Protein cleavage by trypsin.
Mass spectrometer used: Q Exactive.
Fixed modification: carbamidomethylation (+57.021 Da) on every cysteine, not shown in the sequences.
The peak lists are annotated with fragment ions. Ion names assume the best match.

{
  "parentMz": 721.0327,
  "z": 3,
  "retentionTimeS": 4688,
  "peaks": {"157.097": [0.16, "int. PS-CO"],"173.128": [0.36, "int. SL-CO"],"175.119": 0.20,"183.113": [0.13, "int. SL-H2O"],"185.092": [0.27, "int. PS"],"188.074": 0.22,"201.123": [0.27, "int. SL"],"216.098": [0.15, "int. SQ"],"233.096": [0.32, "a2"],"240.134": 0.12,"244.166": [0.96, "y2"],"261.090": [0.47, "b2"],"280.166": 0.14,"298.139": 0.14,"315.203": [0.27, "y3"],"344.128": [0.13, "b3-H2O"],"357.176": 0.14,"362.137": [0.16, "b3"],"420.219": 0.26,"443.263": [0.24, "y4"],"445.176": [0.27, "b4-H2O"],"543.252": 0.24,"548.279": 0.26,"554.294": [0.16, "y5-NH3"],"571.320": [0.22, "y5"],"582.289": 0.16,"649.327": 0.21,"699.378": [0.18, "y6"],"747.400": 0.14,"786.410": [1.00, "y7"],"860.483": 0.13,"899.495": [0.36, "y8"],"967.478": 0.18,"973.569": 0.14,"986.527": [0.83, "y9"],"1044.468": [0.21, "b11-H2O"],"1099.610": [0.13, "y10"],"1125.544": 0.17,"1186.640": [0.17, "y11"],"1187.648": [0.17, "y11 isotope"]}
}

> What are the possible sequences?
METTPSLGSASISISQQQAPK [high]

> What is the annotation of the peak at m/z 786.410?
The ion y7 gives the peak at m/z 786.410; it corresponds to the last 7 residues (SQQQAPK), charge 1+.

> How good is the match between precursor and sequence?
By calculation the m/z is 721.0317, which means an error of +1.4 ppm.

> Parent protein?
LIM domain containing preferred translocation partner in lipoma (lpp, A0A8C4HKB3), residues 18 to 38.